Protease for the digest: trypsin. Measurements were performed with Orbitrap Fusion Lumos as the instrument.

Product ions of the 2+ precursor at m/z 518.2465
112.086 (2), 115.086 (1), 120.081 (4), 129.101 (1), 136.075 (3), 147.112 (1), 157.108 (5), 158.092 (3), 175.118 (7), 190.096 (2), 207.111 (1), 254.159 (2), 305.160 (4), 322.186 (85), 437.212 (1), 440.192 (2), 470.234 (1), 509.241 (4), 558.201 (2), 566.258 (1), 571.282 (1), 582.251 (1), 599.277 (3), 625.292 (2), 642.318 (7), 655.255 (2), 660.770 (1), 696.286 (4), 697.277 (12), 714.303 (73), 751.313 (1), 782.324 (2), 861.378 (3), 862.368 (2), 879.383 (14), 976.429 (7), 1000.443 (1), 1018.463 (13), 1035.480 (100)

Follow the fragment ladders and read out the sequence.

The precursor at m/z 518.2465 with charge 2+ has a neutral mass of 1034.478 Da.

y ladder, read from the C-terminal end, beginning with water plus a proton (19.018):
y1 175.118: +156.100 = R
y2 322.186: +147.068 = F
y3 437.212: +115.026 = D
y4 566.258: +129.046 = E
y6 782.324: +216.066 = a gap (could be D + T, or E + S, in either order)
y7 879.383: +97.059 = P
Gap between the last y ion and the whole peptide (MH+): 156.10 = R

Take a proton (1.007) as the start and read the b series from the N-terminus:
b2 254.159: +253.152 = a gap (could be P + R, in either order)
b4 470.234: +216.075 = a gap (could be D + T, or E + S, in either order)
b5 599.277: +129.043 = E
b6 714.303: +115.026 = D
b7 861.378: +147.075 = F
What is left from the last b ion to MH+ less water: 156.10 = R

Result: RP[216.075 Da]EDFR, incomplete where a mass is shown.

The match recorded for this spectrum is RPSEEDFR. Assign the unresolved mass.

Gap 216.075 -> SE (216.075)
Calculated mass 1034.478 Da; observed 1034.478 Da.

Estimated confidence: almost certain
Fragment matches: 175.118 y1 | 322.186 y2 | 437.212 y3 | 566.258 y4 | 782.324 y6 | 879.383 y7 | 440.192 y7++ | 254.159 b2 | 470.234 b4 | 599.277 b5 | 714.303 b6 | 861.378 b7 | 157.108 y1-H2O | 158.092 y1-NH3 | 305.160 y2-NH3 | 582.251 b5-NH3 | 696.286 b6-H2O | 697.277 b6-NH3 | 571.282 a5 | 509.241 p-H2O++ | 1035.480 p | 558.201 internal PSEED | 112.086 imm R-NH3 | 120.081 imm F